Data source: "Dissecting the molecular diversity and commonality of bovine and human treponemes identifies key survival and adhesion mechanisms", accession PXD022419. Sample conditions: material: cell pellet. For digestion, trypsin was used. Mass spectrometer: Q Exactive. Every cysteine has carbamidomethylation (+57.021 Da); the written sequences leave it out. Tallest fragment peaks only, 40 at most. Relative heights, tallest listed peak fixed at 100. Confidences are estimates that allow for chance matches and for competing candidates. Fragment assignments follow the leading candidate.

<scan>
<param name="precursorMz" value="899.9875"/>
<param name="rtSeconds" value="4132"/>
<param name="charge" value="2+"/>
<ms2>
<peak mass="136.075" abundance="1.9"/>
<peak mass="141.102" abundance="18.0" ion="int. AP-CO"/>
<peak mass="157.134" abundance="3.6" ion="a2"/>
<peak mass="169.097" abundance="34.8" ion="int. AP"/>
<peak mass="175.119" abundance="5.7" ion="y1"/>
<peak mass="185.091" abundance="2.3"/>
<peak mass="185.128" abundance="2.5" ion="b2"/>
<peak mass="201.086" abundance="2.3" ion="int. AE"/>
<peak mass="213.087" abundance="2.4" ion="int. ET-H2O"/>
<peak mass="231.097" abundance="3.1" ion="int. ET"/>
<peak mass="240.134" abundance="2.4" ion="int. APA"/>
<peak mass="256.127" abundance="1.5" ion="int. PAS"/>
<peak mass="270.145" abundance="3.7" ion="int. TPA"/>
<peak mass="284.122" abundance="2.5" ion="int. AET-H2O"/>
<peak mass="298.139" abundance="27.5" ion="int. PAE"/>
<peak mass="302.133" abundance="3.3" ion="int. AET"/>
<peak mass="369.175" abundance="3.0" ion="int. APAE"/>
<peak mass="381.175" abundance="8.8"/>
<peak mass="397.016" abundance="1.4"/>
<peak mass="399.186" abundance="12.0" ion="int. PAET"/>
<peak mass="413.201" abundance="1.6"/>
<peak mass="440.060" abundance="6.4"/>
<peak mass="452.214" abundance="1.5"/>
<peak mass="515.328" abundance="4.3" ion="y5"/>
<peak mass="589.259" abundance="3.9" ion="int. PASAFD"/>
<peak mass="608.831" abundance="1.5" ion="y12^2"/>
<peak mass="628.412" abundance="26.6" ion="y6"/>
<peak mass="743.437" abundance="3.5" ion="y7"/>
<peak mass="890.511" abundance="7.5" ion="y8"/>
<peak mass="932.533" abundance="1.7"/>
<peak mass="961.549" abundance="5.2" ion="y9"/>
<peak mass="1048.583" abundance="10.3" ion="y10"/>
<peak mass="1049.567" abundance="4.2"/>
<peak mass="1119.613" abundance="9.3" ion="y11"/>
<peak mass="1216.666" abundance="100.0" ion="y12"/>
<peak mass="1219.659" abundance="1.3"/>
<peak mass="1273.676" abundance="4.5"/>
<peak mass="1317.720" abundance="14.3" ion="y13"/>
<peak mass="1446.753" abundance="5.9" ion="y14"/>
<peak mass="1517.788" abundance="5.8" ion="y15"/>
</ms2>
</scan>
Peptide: IAPAETPASAFDIGAIVR
P(correct): 99%
Mods: none
Formula: C81H131N21O25
Calculated mass: 1797.9625 Da
Precursor mass error: -1.1 ppm
Explained intensity: 90%
Backbone bonds with an ion: 13 of 17
From protein: DUF2764 domain-containing protein (HMPREF9195_00222, A0AA87NRQ1)
Residues the ladder does not order: I1-A2, G14-V17